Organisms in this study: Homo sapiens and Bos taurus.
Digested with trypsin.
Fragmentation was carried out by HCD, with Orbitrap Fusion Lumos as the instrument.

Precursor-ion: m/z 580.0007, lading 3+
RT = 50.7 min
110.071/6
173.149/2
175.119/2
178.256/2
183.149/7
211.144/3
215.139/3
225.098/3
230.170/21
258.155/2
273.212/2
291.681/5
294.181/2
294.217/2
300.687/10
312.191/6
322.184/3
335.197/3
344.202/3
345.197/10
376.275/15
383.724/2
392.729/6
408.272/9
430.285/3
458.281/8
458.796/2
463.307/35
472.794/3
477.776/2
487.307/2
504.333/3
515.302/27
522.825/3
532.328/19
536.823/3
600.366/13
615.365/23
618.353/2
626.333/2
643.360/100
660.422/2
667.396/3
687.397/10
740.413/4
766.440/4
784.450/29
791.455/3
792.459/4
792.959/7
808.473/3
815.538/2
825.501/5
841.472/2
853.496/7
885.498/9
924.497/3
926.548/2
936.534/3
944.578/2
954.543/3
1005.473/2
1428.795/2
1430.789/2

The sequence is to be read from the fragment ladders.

The neutral mass is 1736.980 Da for the 3+ precursor at m/z 580.0007.

y series, C-terminal residue first, counted from water plus a proton (19.018):
y1 376.275: +357.257 = K(+229.16)
y2 463.307: +87.032 = S
y3 600.366: +137.059 = H
y4 687.397: +87.031 = S
y5 784.450: +97.053 = P
y6 885.498: +101.048 = T
The whole peptide (MH+) lies 852.49 above the last y ion, matching residues left unassigned

Take a proton (1.007) as the start and read the b series from the N-terminus:
b1 345.197: +344.190 = D with the terminal +229.16
b2 458.281: +113.084 = L/I
b3 515.302: +57.021 = G
b4 643.360: +128.058 = Q
b5 740.413: +97.053 = P
b6 853.496: +113.083 = L/I
b7 954.543: +101.047 = T

matched_peptide = [TMT6plex]-DIGQPITPSHSK[TMT6plex]; calculated_mass = 1736.983 Da. Telling L from I takes more than these masses.

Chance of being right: 0.99
Annotated peaks: immonium H (110.07) | internal-PI-CO (183.15) | internal-PI (211.14) | internal-IT (215.14) | internal-SH (225.10) | cleaved tag (230.17) | y3-H2O++ (291.68) | internal-PIT-H2O (294.18) | y3++ (300.69) | internal-PIT (312.19) | y4-H2O++ (335.20) | y4++ (344.20) | b1 (345.20) | y1 (376.28) | y5-H2O++ (383.72) | y5++ (392.73) | a2 (430.29) | b2 (458.28) | y2 (463.31) | a3 (487.31) | b3 (515.30) | y3 (600.37) | a4 (615.37) | b4-NH3 (626.33) | b4 (643.36) | y4 (687.40) | b5 (740.41) | y5-H2O (766.44) | y5 (784.45) | a6 (825.50) | b6 (853.50) | y6 (885.50) | a7 (926.55) | b7-H2O (936.53) | b7 (954.54)